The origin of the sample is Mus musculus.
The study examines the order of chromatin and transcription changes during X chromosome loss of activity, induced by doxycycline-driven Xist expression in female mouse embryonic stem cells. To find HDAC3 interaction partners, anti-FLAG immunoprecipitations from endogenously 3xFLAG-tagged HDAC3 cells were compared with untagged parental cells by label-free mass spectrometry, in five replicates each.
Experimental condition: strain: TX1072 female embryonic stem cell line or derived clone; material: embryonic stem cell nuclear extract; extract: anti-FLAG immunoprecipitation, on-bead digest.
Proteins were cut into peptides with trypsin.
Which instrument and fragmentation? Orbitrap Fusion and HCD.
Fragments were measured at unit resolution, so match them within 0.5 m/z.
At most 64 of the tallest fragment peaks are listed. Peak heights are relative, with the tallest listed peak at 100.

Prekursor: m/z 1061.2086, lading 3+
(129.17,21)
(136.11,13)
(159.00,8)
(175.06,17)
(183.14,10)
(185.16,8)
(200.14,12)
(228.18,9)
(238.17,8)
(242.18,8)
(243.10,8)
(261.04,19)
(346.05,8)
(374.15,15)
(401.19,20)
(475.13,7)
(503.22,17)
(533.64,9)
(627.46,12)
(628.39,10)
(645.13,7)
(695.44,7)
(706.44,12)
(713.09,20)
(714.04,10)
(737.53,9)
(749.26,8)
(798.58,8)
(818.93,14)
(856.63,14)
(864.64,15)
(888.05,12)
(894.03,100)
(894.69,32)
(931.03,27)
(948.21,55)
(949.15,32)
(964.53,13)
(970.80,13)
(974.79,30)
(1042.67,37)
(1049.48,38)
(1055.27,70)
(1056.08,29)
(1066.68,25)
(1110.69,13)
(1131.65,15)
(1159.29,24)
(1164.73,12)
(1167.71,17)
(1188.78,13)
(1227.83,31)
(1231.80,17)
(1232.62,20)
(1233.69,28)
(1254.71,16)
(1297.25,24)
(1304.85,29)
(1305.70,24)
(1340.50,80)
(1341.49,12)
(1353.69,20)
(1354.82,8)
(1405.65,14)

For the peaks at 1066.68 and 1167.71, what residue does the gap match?
The observed gap, 101.03, agrees with the residue mass of threonine (T), 101.05.

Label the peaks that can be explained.
mz,ion
175.06,y1+ +R
401.19,y3+ +PE
627.46,y5+ +LI
1066.68,y9+
1167.71,y10+ +T
1254.71,y11+ +S
749.26,y13++ +EL
856.63,y15++ +SK
970.80,y17++ +DI
1159.29,y20++ +YDV
1227.83,y21++ +H
818.93,y21+++
1340.50,y23++ +PQ
894.03,y23+++
974.79,y25+++ +LE
261.04,b2+ +ME
374.15,b3+ +L
503.22,b4+ +E
964.53,b16++
1164.73,b20++
243.10,b2-H2O+
346.05,a3+
475.13,a4+
1049.48,b18-H2O++ or y9-NH3+
1055.27,parent-H2O+++
136.11,immonium Y

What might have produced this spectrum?
1. MELEPQHYDVDISKELSTPDKVLIPER (99%)

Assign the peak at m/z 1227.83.
The peak at m/z 1227.83 belongs to y21++, i.e. the last 21 residues (HYDVDISKELSTPDKVLIPER), charge 2+.

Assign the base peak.
The ion at m/z 894.03 is y23+++, corresponding to the last 23 residues (PQHYDVDISKELSTPDKVLIPER), charge 3+.

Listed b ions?
b2, b3, b4, b16 and b20.